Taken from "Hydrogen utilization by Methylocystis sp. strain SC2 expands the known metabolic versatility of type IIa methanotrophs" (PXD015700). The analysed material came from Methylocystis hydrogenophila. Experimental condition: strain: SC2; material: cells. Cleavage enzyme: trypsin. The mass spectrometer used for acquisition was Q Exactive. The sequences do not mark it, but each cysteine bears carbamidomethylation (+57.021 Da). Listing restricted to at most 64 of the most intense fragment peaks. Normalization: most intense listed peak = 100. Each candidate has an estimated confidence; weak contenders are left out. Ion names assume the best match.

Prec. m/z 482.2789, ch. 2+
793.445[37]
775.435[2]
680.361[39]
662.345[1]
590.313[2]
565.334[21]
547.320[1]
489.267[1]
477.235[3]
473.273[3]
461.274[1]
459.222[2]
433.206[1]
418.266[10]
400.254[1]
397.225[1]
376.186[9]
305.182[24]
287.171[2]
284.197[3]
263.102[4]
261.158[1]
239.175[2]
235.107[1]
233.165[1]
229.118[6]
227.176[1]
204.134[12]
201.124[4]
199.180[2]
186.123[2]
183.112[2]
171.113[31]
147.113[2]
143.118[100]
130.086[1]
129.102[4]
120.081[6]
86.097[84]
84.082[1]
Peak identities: 143.118 is a2+; 86.097 is immonium L/I; 680.361 is y6+; 793.445 is y7+; 171.113 is b2+; 305.182 is y3+; 565.334 is y5+; 204.134 is y2+; 418.266 is y4+; 376.186 is int LDF; 229.118 is int LD; 120.081 is immonium F; 129.102 is y1-H2O+; 201.124 is y4-NH3++; 263.102 is int DF; 284.197 is b3+; 477.235 is int DFLT; 473.273 is p-H2O++; 147.113 is y1+; 199.180 is int LL-CO; 287.171 is y3-H2O+; 775.435 is y7-H2O+; 186.123 is y2-H2O+; 84.082 is immonium K-NH3; 662.345 is y6-H2O+; 489.267 is int LLDF; 400.254 is y4-H2O+; 397.225 is y7++; 233.165 is int FL-CO; 547.320 is y5-H2O+; 235.107 is int DF-CO; 227.176 is int LL; 261.158 is int FL; 130.086 is y1-NH3+
Ranked matches:
1. GLLDFLTGK (prob. 99%)
PTMs: none | Calculated mass: 962.5437 Da | Precursor error: -0.5 ppm | Explained intensity: 98% | Bonds covered: 7 of 8 | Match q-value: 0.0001 | Neutral mass: 962.543 Da | Order taken from the database: G1-L2